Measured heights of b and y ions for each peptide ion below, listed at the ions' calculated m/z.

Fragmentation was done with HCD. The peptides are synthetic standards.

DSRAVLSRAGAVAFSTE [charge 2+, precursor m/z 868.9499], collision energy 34
148.060 <6> <y1+>
203.066 <1> <b2+>
249.108 <9> <y2+>
336.140 <3> <y3+>
359.167 <6> <b3+>
430.204 <1> <b4+>
443.249 <3> <b8++>
483.209 <1> <y4+>
507.278 <1> <b10++>
529.273 <2> <b5+>
542.797 <1> <b11++>
554.246 <1> <y5+>
592.331 <2> <b12++>
627.849 <4> <b13++>
642.357 <3> <b6+>
701.383 <3> <b14++>
729.389 <2> <b7+>
744.900 <2> <b15++>
767.920 <3> <y15++>
795.423 <4> <b16++>
811.436 <100> <y16++>
1008.511 <1> <y10+>
1095.543 <3> <y11+>
1208.627 <2> <y12+>
1307.695 <2> <y13+>
1378.733 <3> <y14+>

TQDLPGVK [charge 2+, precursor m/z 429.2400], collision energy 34
147.113 <13> <y1+>
200.631 <2> <y4++>
230.114 <13> <b2+>
246.181 <8> <y2+>
303.203 <11> <y3+>
345.140 <9> <b3+>
400.255 <100> <y4+>
513.340 <15> <y5+>
628.366 <35> <y6+>
756.425 <4> <y7+>

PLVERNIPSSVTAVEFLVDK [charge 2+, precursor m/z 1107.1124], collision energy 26
147.113 <21> <y1+>
262.140 <34> <y2+>
361.208 <41> <y3+>
474.292 <32> <y4+>
621.361 <43> <y5+>
682.880 <10> <b13++>
732.414 <27> <b14++>
750.403 <36> <y6+>
796.936 <76> <b15++>
822.483 <54> <b7+>
849.472 <10> <y7+>
870.470 <76> <b16++>
887.989 <25> <y16++>
927.012 <56> <b17++>
976.546 <24> <b18++>
1021.556 <21> <y9+>
1034.060 <100> <b19++>
1192.668 <27> <b11+>
1391.742 <31> <y13+>
1463.822 <27> <b14+>
1592.864 <8> <b15+>

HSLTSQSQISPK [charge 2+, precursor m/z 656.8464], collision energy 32
147.113 <14> <y1+>
225.098 <100> <b2+>
244.166 <89> <y2+>
327.664 <1> <b6++>
331.198 <57> <y3+>
338.182 <15> <b3+>
435.209 <2> <b8++>
439.230 <10> <b4+>
444.282 <11> <y4+>
491.751 <2> <b9++>
526.262 <7> <b5+>
535.267 <2> <b10++>
572.340 <4> <y5+>
654.321 <10> <b6+>
659.372 <13> <y6+>
741.353 <6> <b7+>
787.431 <7> <y7+>
869.411 <19> <b8+>
874.463 <23> <y8+>
975.511 <41> <y9+>
982.495 <13> <b9+>
1069.527 <21> <b10+>
1088.595 <53> <y10+>
1175.627 <57> <y11+>

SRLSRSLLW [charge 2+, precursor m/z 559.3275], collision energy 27
205.097 <100> <y1+>
244.140 <13> <b2+>
300.682 <9> <b5++>
318.181 <45> <y2+>
344.198 <7> <b6++>
357.224 <6> <b3+>
400.741 <8> <b7++>
457.283 <52> <b8++>
600.358 <6> <b5+>
874.515 <28> <y7+>

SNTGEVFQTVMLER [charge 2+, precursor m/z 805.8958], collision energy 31
175.119 <19> <y1+>
202.082 <20> <b2+>
303.130 <8> <b3+>
304.162 <7> <y2+>
360.151 <2> <b4+>
417.246 <11> <y3+>
489.194 <8> <b5+>
548.286 <20> <y4+>
588.262 <6> <b6+>
647.354 <11> <y5+>
748.402 <31> <y6+>
876.461 <41> <y7+>
1023.529 <100> <y8+>
1122.598 <52> <y9+>
1251.640 <12> <y10+>
1308.662 <27> <y11+>
1409.709 <9> <y12+>

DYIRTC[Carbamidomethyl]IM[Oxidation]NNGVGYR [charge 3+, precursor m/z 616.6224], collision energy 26
175.119 <16> <y1+>
279.098 <47> <b2+>
333.172 <10> <y6++>
338.182 <6> <y2+>
390.193 <5> <y7++>
392.182 <8> <b3+>
395.204 <78> <y3+>
405.184 <19> <b6++>
461.726 <11> <b7++>
463.711 <8> <y8++>
494.272 <31> <y4+>
520.253 <5> <y9++>
535.244 <22> <b8++>
548.283 <23> <b4+>
551.294 <100> <y5+>
592.265 <9> <b9++>
649.287 <5> <b10++>
649.330 <6> <b5+>
665.337 <44> <y6+>
677.798 <21> <b11++>
728.843 <34> <y12++>
779.379 <70> <y7+>
785.385 <77> <y13++>
809.361 <57> <b6+>
922.445 <56> <b7+>
926.415 <27> <y8+>
1069.480 <20> <b8+>

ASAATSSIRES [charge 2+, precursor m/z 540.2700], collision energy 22
106.050 <2> <y1+>
159.076 <41> <b2+>
230.114 <51> <b3+>
235.092 <11> <y2+>
301.151 <100> <b4+>
339.674 <1> <y6++>
390.198 <12> <y7++>
391.194 <35> <y3+>
402.198 <44> <b5+>
423.227 <9> <b9++>
425.717 <9> <y8++>
461.235 <41> <y9++>
487.749 <30> <b10++>
489.230 <10> <b6+>
504.278 <26> <y4+>
504.751 <15> <y10++>
576.262 <4> <b7+>
591.310 <40> <y5+>
678.342 <75> <y6+>
689.346 <2> <b8+>
779.389 <88> <y7+>
845.448 <9> <b9+>
850.427 <37> <y8+>
921.464 <22> <y9+>
974.490 <1> <b10+>
1008.496 <2> <y10+>

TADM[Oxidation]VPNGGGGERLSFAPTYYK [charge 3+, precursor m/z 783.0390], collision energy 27
147.113 <4> <y1+>
173.092 <5> <b2+>
288.119 <6> <b3+>
310.176 <3> <y2+>
435.154 <15> <b4+>
473.239 <2> <y3+>
534.223 <9> <b5+>
671.340 <5> <y5+>
742.377 <4> <y6+>
801.899 <6> <y15++>
858.921 <3> <y16++>
907.447 <100> <y17++>
956.981 <11> <y18++>
1030.499 <4> <y19++>
1088.012 <7> <y20++>